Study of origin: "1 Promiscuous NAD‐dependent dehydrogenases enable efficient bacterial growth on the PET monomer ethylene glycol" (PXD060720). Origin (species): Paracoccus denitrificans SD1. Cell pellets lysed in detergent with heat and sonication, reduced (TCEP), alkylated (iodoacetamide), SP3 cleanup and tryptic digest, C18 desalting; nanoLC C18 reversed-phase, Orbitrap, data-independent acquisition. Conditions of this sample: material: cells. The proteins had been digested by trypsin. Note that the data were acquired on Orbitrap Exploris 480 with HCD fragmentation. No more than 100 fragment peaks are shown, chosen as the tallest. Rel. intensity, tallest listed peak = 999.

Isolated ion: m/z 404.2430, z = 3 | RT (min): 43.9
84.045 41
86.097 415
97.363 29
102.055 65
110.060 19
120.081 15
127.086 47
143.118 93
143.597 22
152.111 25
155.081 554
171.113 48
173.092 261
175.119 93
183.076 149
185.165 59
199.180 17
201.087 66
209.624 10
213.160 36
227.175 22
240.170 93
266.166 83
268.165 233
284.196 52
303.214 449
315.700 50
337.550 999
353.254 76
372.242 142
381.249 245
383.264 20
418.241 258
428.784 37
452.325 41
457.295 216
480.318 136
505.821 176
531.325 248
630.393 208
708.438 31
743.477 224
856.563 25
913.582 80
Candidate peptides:
  EAPGILVIDKR [0.99]
Formula: C54H95N15O16 | Precursor error: -0.8 ppm | Bond coverage: 9 of 10 | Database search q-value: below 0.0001 | Taxon: Paracoccus denitrificans | Neutral mass: 1209.707 Da | Order not shown by the fragments: E1-A2
Peaks accounted for:
m/z 337.55: y9^3
m/z 155.08: internal PG
m/z 303.21: y2
m/z 86.10: imm L/I
m/z 173.09: a2
m/z 418.24: y3
m/z 531.33: y4
m/z 381.25: internal PGIL
m/z 268.17: internal PGI
m/z 743.48: y6
m/z 457.30: y8^2
m/z 630.39: y5
m/z 505.82: y9^2
m/z 183.08: b2-H2O
m/z 372.24: y6^2
m/z 480.32: internal PGILV
m/z 175.12: y1
m/z 143.12: internal GI-CO
m/z 266.17: y4^2
m/z 913.58: y8
m/z 201.09: b2
m/z 102.06: a1
m/z 185.17: internal LV-CO
m/z 284.20: internal GIL
m/z 315.70: y5^2
m/z 171.11: internal GI
m/z 127.09: internal PG-CO
m/z 84.05: imm E-H2O
m/z 428.78: y7^2
m/z 213.16: internal LV
m/z 152.11: y2^2
m/z 856.56: y7
m/z 227.18: internal IL
m/z 143.60: y2-NH3^2
m/z 383.26: internal GILV
m/z 199.18: internal IL-CO
m/z 209.62: y3^2